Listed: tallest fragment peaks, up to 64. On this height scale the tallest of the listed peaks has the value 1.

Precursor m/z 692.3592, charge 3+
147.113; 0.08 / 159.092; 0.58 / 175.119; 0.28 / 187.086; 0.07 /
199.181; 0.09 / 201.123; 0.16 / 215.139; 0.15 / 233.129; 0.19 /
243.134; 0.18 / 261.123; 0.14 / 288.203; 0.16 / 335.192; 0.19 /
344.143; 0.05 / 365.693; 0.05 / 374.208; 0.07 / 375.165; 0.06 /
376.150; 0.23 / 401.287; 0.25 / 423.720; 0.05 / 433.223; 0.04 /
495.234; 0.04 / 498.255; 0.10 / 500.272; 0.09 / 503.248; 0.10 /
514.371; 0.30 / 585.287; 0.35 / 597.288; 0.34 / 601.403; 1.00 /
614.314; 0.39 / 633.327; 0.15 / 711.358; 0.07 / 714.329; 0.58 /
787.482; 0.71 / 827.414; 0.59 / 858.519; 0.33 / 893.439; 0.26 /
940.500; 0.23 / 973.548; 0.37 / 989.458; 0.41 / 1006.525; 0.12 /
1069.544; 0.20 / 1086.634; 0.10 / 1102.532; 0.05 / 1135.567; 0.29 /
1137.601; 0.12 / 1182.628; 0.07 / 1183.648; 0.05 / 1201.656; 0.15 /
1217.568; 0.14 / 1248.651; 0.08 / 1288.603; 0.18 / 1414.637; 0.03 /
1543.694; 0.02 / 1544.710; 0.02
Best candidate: LKDFEPYLEILESYSTK
Reliability: very high
Also possible: none
Elemental formula: C97H147N19O31; Calculated mass: 2074.0510 Da; Mass error: +2.3 ppm; Explained intensity: 32%; From protein: Sphingosine-1-phosphate lyase 1 (Sgpl1, Q8R0X7); Position in protein: 9-25; Precursor neutral mass: 2074.056 Da
Peak identities: {"147.113": "y1+", "335.192": "y3+", "365.693": "b6++", "374.208": "int. PYL", "498.255": "y4+", "503.248": "int. EPYL", "585.287": "y5+", "633.327": "b5+", "714.329": "y6+", "827.414": "y7+", "893.439": "b7+", "940.500": "y8+", "1006.525": "b8+", "1069.544": "y9+", "1135.567": "b9+", "1182.628": "y10+", "1248.651": "b10+"}
Apparently also in the isolation window: KLEENPYDLDAWSILIR (3+), giving y1+ 175.119, y2+ 288.203, y3+ 401.287, b4+ 500.272, y4+ 514.371, y5+ 601.403, b5+ 614.314, y6+ 787.482, y7+ 858.519, y8+ 973.548, b8+ 989.458, y9+ 1086.634, y10+ 1201.656, b10+ 1217.568, b11+ 1288.603

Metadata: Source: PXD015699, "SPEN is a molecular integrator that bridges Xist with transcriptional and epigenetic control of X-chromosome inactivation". Derived from Mus musculus. Experimental condition: material: nuclear extract; extract: GFP-trap immunoprecipitate. Digestion of the proteins employed trypsin. These are HCD spectra acquired on Q Exactive HF-X.